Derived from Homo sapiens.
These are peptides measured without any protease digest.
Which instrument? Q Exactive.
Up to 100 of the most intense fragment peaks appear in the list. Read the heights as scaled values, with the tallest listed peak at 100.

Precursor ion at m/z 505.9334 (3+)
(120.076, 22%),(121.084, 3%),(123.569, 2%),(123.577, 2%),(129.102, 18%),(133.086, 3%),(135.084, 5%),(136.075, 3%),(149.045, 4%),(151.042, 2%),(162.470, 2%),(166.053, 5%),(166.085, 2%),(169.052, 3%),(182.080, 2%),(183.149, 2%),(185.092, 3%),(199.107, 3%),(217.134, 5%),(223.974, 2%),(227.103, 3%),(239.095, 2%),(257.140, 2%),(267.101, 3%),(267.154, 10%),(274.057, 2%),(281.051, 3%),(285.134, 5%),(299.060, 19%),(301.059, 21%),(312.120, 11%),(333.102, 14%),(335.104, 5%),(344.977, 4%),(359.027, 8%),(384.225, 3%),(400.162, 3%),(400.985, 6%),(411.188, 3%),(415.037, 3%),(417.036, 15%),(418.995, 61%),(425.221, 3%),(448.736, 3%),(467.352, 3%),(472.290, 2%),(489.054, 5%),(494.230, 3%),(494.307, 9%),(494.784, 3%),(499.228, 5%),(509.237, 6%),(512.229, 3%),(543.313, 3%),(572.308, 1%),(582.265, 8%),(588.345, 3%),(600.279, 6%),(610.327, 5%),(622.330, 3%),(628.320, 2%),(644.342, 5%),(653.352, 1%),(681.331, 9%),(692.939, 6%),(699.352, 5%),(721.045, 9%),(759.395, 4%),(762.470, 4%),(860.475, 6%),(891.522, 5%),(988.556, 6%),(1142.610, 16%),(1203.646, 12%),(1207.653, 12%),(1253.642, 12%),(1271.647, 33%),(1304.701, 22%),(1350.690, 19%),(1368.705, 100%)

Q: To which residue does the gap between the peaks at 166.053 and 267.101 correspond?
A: A residue mass of 101.048, that of threonine (T), matches the observed gap of 101.048.

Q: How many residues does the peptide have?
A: It contains 12 residues.

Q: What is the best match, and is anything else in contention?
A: FPENLRHLKNTM[Oxidation]
P(correct): 99%

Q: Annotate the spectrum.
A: y1 (166.053), y2 (267.101), y4 (509.237), y5 (622.330), y9 (1142.610), y10 (1271.647), y11 (1368.705), y10-CH4SO (1207.653), y10-H2O (1253.642), y11-CH4SO (1304.701), y11-H2O (1350.690), a2 (217.134), internal-PENLR (610.327)

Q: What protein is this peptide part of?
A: HLA class II histocompatibility antigen gamma chain (CD74, P04233), residues 162 to 173.

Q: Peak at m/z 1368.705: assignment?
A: m/z 1368.705 represents y11, namely the last 11 residues (PENLRHLKNTM), charge 1+.